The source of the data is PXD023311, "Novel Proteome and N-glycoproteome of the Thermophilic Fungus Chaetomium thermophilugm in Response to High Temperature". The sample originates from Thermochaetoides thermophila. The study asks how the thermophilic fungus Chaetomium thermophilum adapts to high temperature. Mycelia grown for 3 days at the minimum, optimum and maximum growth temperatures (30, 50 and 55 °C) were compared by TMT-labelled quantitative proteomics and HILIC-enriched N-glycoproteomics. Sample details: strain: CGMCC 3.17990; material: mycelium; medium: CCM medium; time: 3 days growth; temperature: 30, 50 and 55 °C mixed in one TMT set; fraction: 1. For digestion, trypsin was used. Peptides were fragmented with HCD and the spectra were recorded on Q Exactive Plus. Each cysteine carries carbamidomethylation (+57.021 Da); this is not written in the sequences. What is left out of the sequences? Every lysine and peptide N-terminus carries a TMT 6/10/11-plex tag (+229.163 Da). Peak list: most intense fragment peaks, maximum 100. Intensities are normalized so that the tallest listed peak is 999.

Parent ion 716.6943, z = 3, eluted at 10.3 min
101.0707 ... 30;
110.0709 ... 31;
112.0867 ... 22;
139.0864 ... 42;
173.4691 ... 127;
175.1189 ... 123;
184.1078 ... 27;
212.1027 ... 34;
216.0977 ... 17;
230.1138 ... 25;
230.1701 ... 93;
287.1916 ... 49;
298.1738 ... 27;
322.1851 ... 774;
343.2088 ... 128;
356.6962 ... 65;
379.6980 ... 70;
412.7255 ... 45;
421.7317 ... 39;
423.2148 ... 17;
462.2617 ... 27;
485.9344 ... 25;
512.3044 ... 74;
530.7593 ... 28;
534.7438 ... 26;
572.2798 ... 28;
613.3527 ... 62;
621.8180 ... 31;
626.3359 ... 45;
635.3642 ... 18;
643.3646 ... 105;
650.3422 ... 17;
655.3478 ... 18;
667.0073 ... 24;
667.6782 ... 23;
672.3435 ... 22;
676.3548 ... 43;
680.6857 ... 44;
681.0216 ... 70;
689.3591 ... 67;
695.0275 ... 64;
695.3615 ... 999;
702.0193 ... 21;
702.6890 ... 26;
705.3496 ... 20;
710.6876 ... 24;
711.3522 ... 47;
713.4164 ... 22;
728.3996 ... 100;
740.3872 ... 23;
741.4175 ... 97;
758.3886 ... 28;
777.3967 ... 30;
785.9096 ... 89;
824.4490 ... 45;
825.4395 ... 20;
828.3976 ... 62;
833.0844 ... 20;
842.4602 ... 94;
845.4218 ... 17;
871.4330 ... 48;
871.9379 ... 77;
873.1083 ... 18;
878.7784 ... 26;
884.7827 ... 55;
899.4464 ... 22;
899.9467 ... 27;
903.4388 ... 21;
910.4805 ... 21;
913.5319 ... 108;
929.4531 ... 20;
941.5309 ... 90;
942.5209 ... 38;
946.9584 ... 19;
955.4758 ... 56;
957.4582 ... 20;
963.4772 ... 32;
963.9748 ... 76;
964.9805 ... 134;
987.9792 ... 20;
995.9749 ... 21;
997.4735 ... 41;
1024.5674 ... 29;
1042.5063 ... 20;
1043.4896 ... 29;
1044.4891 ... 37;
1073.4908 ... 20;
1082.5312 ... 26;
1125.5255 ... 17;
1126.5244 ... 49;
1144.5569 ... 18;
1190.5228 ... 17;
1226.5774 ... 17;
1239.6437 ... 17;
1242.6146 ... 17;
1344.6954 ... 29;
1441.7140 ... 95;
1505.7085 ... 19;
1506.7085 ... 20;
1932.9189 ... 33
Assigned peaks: 101.07 [immonium Q] | 112.09 [immonium R-17] | 175.12 [y1] | 230.17 [tag ion] | 287.19 [b1] | 322.19 [y6^2+] | 343.21 [y3] | 379.70 [y7^2+] | 423.21 [y8^2+] | 512.30 [b3] | 530.76 [y10^2+] | 613.35 [b4] | 626.34 [y6-17] | 643.36 [y6] | 695.36 [precursor-64^3+] | 710.69 [precursor-18^3+] | 713.42 [a5] | 740.39 [y7-18] | 741.42 [b5] | 758.39 [y7] | 824.45 [b6-18] | 825.44 [b6-17] | 828.40 [y8-17] | 842.46 [b6] | 845.42 [y8] | 903.44 [b15^2+] | 913.53 [a7] | 941.53 [b7] | 955.48 [y9-18] | 1024.57 [b8-64] | 1042.51 [y10-18] | 1043.49 [y10-17] | 1044.49 [y10-17 iso1] | 1190.52 [y11-17] | 1242.61 [y12-64] | 1441.71 [b12-64] | 1505.71 [b12] | 1506.71 [b12 iso1]
Peptide call: GPQTQTVM[Oxidation]SQSN[Deamidated]GSRPAR
Reliability: 0.99
Molecular formula: C83[13C]4H147N28[15N]O32S | Precursor mass error: +0.9 ppm | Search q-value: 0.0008 | Residues whose order the peaks leave open: P2-Q3, S9-Q10, G13-R15, P16-A17